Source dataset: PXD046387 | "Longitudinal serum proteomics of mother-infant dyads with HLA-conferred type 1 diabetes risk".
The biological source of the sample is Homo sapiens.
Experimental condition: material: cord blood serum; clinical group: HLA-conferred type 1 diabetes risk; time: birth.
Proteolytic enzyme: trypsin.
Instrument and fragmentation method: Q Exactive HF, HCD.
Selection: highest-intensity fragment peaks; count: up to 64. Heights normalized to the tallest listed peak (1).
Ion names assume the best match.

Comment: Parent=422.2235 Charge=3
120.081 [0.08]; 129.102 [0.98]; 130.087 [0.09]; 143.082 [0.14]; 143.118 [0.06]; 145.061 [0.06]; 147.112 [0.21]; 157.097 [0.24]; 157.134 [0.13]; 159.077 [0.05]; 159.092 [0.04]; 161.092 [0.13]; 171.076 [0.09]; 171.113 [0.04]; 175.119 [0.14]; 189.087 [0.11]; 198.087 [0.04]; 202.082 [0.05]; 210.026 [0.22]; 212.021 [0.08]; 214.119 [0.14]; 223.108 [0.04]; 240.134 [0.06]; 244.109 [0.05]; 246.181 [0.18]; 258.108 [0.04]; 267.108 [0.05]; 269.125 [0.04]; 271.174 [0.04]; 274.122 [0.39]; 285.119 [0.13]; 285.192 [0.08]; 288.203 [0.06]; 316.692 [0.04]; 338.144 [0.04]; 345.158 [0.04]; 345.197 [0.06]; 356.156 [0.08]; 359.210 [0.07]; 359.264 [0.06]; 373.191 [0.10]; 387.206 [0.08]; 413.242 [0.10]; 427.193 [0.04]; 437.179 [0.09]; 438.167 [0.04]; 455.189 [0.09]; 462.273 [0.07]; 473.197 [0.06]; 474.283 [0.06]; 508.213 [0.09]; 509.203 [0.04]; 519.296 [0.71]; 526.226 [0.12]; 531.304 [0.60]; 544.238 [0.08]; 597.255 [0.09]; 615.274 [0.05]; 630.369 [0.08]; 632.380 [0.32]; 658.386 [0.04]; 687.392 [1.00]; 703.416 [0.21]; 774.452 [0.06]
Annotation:
129.10,y1-H2O
130.09,y1-NH3
147.11,y1
161.09,a2
171.08,b2-H2O
189.09,b2
202.08,int(SGG)
246.18,y2
258.11,b3-H2O
274.12,int(LGC)
316.69,y6²⁺
345.16,int(ALGC)
359.26,y3
373.19,int(GCLV)
387.21,int(LGCL)
462.27,y4
473.20,b6-H2O
519.30,y5
544.24,b7-H2O
615.27,b8-H2O
632.38,y6
703.42,y7
774.45,y8
Peptide matches: {"STSGGTAALGCLVK": "99%"}
PTMs: none
Monoisotopic mass: 1263.6493 Da
Precursor mass error: -0.5 ppm
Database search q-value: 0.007
Neutral mass: 1263.649 Da